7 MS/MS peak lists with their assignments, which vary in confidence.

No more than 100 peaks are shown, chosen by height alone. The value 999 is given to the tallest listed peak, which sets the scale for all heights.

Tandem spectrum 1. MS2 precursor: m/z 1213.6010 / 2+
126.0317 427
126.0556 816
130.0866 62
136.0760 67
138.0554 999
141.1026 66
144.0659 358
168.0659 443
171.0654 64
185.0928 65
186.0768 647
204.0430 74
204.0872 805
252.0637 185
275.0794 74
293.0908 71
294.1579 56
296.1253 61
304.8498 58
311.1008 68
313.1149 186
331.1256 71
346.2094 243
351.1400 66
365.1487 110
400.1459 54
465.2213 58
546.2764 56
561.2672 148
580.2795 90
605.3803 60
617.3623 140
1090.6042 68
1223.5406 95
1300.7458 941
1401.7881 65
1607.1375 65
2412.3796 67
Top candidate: ENSVSS[+79.9663]PELTPLSLSSVSAIAQK selected as M+2 (toss-up, 55%) / ENSVS[+79.9663]SPELTPLSLSSVSAIAQK selected as M+2 (long shot, 30%) / ENSVSSPELT[+79.9663]PLSLSSVSAIAQK selected as M+2 (long shot, 5%)
Organism: Exaiptasia diaphana
Peaks accounted for, taking the likeliest candidate: 346.2094 [y3]; 617.3623 [y6]; 1090.6042 [y11]; 1300.7458 [y13]; 1401.7881 [y14]; 331.1256 [b3]; 130.0866 [y1-NH3]; 313.1149 [b3-H2O]

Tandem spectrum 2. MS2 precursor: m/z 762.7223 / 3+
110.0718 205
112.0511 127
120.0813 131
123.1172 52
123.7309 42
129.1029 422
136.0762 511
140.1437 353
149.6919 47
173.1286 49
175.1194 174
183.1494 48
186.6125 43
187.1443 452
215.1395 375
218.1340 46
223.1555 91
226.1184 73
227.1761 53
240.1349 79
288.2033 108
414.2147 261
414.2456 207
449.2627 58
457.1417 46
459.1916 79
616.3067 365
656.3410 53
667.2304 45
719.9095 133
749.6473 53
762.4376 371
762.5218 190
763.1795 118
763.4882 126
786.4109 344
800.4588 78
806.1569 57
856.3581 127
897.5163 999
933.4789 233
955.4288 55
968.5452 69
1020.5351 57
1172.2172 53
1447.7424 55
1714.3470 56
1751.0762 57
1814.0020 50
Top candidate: KQS[+79.9663]N[+0.9840]GFIVLSYAPTNTPLVR (toss-up, 55%)
Peaks accounted for: 175.1194 [y1]; 800.4588 [y7]; 897.5163 [y8]; 449.2627 [y8++]; 968.5452 [y9]; 856.3581 [b7]; 955.4288 [b8]; 240.1349 [b2-NH3]; 120.0813 [imm F]; 136.0762 [imm Y]

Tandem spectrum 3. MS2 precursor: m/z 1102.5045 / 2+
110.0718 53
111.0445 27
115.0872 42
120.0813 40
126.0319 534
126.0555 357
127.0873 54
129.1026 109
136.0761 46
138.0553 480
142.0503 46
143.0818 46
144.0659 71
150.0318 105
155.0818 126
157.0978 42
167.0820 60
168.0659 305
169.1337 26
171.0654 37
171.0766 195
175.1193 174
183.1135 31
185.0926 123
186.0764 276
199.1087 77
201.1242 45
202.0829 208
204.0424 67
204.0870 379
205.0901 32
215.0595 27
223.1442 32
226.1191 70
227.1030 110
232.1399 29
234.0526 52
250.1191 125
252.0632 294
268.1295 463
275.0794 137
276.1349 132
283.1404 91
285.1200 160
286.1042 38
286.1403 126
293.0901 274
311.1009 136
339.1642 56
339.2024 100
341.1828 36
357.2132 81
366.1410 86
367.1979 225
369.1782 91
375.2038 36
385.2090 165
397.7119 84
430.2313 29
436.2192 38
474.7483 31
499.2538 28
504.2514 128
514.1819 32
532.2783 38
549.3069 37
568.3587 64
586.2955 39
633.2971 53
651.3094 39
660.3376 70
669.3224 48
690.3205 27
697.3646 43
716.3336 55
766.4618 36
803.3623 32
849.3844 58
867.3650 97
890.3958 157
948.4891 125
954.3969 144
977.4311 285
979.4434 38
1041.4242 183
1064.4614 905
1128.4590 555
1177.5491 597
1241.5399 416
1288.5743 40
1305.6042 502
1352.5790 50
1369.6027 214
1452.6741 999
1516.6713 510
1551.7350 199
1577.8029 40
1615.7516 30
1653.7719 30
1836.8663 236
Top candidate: NSTPSTVFQLSSSSM[+15.9949]ENNTR selected as M+1 (near certain, 99%)
Formula: C88H143N27O37S; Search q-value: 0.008
Peaks accounted for: 175.1193 [y1]; 504.2514 [y4]; 633.2971 [y5]; 867.3650 [y7]; 954.3969 [y8]; 1041.4242 [y9]; 1128.4590 [y10]; 1241.5399 [y11]; 1369.6027 [y12]; 1516.6713 [y13]; 1615.7516 [y14]; 202.0829 [b2]; 716.3336 [y6-CH4SO]; 803.3623 [y7-CH4SO]; 890.3958 [y8-CH4SO]; 977.4311 [y9-CH4SO]; 1064.4614 [y10-CH4SO]; 1177.5491 [y11-CH4SO]; 1305.6042 [y12-CH4SO]; 1352.5790 [y12-NH3]; 1452.6741 [y13-CH4SO]; 1551.7350 [y14-CH4SO]; 1836.8663 [y17-CH4SO]; 285.1200 [b3-H2O]; 286.1042 [b3-NH3]; 669.3224 [b7-H2O]; 268.1295 [int. STP-H2O]; 286.1403 [int. STP]; 375.2038 [int. VFQ]; 385.2090 [int. PSTV]; 532.2783 [int. PSTVF]; 660.3376 [int. PSTVFQ]; 120.0813 [imm F]

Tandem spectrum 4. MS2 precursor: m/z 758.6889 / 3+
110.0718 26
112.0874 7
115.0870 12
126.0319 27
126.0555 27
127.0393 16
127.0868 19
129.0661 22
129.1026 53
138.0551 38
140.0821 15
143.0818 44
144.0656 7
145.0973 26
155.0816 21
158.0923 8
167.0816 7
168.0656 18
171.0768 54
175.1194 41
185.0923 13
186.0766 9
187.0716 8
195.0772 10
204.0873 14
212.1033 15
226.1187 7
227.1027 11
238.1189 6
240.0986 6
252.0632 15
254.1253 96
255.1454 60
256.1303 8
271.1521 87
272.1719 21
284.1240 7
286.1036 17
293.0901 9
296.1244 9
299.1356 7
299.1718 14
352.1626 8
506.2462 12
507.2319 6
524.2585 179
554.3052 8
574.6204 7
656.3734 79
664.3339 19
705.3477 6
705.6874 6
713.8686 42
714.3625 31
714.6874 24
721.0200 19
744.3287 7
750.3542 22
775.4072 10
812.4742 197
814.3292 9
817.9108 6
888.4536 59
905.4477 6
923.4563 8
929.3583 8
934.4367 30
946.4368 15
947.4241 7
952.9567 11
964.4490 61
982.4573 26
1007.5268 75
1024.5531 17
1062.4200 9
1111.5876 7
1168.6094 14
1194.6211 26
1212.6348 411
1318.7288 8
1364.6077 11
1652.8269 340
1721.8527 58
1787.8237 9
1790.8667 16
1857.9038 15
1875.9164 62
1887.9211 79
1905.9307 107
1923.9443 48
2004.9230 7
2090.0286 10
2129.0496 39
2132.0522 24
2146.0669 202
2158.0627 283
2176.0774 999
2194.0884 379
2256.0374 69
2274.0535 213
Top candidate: NRPSS[+79.9663]PEVDTSPDRPTSVPR (very likely, 85%) / NRPS[+79.9663]SPEVDTSPDRPTSVPR (long shot, 10%)
Formula: C90H149N30O37P; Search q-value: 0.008
Peaks accounted for, taking the likeliest candidate: 175.1194 [y1]; 272.1719 [y2]; 656.3734 [y6]; 812.4742 [y7]; 1024.5531 [y9]; 1111.5876 [y10]; 1212.6348 [y11]; 664.3339 [y12++]; 713.8686 [y13++]; 1652.8269 [y15]; 271.1521 [b2]; 1062.4200 [b9]; 158.0923 [y1-NH3]; 255.1454 [y2-NH3]; 1007.5268 [y9-NH3]; 1194.6211 [y11-H2O]; 817.9108 [y15-H2O++]; 1721.8527 [y16-H3PO4]; 1905.9307 [y18-H3PO4]; 254.1253 [b2-NH3]; 524.2585 [b5-H3PO4]; 750.3542 [b7-H3PO4]; 964.4490 [b9-H3PO4]; 1364.6077 [b13-H3PO4]; 952.9567 [b18-H3PO4++]; 2274.0535 [precursor]; 112.0874 [imm R-NH3]

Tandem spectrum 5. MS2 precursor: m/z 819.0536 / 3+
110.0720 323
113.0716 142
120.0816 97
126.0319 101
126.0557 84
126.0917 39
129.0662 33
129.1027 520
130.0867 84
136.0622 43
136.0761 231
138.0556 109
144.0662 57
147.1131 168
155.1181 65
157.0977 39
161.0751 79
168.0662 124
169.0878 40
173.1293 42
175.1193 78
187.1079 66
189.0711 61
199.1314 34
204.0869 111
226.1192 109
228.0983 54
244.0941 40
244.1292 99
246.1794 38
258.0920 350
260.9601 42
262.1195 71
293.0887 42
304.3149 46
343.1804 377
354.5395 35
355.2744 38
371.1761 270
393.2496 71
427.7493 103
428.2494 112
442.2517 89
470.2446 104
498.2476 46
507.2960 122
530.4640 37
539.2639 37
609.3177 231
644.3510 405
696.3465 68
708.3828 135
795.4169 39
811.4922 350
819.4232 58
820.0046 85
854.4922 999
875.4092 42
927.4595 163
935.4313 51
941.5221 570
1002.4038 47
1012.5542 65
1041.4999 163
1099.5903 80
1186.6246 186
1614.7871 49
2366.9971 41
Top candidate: GMS[+79.9663]LVDKDVNGASSASPLHNFVK selected as M+2 (likely, 80%) / GMS[+79.9663]LVDKDVN[+0.9840]GASSASPLHNFVK selected as M+1 (long shot, 20%)
Organism: Exaiptasia diaphana
Peaks accounted for, taking the likeliest candidate: 147.1131 [y1]; 246.1794 [y2]; 393.2496 [y3]; 507.2960 [y4]; 644.3510 [y5]; 854.4922 [y7]; 427.7493 [y7++]; 941.5221 [y8]; 1012.5542 [y9]; 1099.5903 [y10]; 1186.6246 [y11]; 189.0711 [b2]; 129.1027 [y1-H2O]; 130.0867 [y1-NH3]; 258.0920 [b3-H3PO4]; 371.1761 [b4-H3PO4]; 470.2446 [b5-H3PO4]; 927.4595 [b9-H3PO4]; 1041.4999 [b10-H3PO4]; 161.0751 [a2]; 129.0662 [int. GA]; 244.1292 [int. DK]; 262.1195 [int. NF]; 498.2476 [int. HNFV]; 609.3177 [int. PLHNF]; 708.3828 [int. PLHNFV]; 110.0720 [imm H]; 120.0816 [imm F]; 428.2494 [y7++ iso1]

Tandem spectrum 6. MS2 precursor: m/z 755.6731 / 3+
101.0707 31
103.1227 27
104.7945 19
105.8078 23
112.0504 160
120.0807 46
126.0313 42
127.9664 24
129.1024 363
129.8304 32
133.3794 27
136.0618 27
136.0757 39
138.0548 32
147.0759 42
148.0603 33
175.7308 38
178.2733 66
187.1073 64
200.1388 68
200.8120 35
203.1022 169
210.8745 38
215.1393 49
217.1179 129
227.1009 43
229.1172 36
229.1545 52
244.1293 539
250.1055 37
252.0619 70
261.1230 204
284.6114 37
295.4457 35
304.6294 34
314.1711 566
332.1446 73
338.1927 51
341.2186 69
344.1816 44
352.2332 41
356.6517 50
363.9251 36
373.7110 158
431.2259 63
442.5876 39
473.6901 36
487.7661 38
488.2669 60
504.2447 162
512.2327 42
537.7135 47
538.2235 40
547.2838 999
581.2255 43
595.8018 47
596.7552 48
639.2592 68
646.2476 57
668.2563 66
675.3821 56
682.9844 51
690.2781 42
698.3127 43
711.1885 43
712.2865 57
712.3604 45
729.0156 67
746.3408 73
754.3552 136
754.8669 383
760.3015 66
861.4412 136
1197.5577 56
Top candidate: FASRQS[+79.9663]GMESELDAKPTSSR selected as M+1 (toss-up, 50%) / FAS[+79.9663]RQSGMESELDAKPTSSR selected as M+1 (toss-up, 40%)
Organism: Exaiptasia diaphana
Peaks accounted for, taking the likeliest candidate: 547.2838 [y5]; 675.3821 [y6]; 338.1927 [y6++]; 373.7110 [y7++]; 861.4412 [y8]; 431.2259 [y8++]; 487.7661 [y9++]; 595.8018 [y11++]; 537.7135 [b9++]; 581.2255 [b10++]; 596.7552 [b11-H3PO4++]; 746.3408 [b14-H3PO4++]; 101.0707 [imm Q]; 120.0807 [imm F]; 488.2669 [y9++ iso1]

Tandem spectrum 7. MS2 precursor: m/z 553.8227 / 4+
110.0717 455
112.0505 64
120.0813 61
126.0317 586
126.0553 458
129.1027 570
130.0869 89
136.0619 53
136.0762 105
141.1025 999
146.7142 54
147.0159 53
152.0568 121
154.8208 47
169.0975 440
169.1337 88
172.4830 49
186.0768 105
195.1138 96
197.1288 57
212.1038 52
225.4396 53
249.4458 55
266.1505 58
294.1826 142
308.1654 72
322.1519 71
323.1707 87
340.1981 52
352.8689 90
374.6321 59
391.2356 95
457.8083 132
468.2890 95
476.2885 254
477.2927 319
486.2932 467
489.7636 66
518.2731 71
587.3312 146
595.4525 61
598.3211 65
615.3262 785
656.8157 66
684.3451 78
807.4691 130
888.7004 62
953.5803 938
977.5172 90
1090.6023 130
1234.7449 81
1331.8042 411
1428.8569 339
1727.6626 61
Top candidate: APPPVPSHPPPAIPNKKPLEK selected as M+1 (very likely, 90%)
Formula: C104H167N27O26; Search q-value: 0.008; Organism: Exaiptasia diaphana
Peaks accounted for: 486.2932 [y4]; 953.5803 [y8]; 477.2927 [y8++]; 1234.7449 [y11]; 1331.8042 [y12]; 1428.8569 [y13]; 169.0975 [b2]; 266.1505 [b3]; 977.5172 [b10]; 129.1027 [y1-H2O]; 130.0869 [y1-NH3]; 141.1025 [a2]; 169.1337 [int. PV-CO]; 195.1138 [int. PP]; 197.1288 [int. PV]; 212.1038 [int. PN]; 294.1826 [int. PPV]; 322.1519 [int. PSH]; 340.1981 [int. PNK]; 391.2356 [int. PPPV]; 476.2885 [int. PPPAI]; 518.2731 [int. PVPSH]; 615.3262 [int. PPVPSH]; 110.0717 [imm H]

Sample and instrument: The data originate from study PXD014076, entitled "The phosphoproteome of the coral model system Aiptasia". Organism(s): Exaiptasia diaphana. Phosphoproteomics of the sea anemone Aiptasia comparing aposymbiotic (symbiont-free) and symbiotic anemones. Digestion of the proteins employed trypsin. The peak lists were processed by MaxQuant, which moves fragments of known charge to their 1+ m/z.